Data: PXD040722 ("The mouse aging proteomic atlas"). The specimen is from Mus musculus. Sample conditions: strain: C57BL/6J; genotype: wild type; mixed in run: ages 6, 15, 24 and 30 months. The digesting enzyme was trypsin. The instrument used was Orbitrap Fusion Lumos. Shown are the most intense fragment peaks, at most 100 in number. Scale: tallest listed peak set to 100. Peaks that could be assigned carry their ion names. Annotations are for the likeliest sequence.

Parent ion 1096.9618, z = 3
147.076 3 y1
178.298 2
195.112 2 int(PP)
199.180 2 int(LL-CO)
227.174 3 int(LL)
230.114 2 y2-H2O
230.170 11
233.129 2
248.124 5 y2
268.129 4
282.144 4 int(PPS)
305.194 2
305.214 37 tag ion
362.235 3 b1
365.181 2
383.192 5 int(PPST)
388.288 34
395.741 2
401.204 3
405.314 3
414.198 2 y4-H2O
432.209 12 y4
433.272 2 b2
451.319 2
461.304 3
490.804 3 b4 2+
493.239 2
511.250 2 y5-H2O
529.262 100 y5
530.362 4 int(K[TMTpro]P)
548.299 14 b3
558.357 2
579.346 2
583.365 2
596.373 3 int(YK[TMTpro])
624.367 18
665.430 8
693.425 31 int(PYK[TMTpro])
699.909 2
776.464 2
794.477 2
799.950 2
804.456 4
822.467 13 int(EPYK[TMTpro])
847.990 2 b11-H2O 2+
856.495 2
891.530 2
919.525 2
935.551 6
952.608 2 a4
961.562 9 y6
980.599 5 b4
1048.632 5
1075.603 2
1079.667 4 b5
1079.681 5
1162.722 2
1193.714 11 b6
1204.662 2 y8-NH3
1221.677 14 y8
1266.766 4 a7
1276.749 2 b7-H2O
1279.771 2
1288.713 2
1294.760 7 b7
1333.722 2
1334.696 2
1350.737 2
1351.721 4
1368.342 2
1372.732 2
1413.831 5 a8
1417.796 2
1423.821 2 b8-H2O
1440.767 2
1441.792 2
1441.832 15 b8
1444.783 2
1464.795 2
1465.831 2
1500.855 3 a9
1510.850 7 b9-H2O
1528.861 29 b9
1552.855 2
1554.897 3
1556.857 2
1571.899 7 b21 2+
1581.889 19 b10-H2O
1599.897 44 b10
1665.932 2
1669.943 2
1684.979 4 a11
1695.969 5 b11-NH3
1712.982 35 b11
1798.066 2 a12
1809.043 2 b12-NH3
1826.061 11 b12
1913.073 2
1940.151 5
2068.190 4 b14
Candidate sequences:
1. [TMTpro]-GADK[TMTpro]VNTFSALLLEPYK[TMTpro]PPSTQ (confident)
Elemental formula: C132[13C]21H245N29[15N]6O43
Calculated mass: 3287.8587 Da
Protein's organism: Mus musculus
Measured neutral mass: 3287.864 Da
Stretches of unproven order: L13-E14, P15-Y16, P19-S20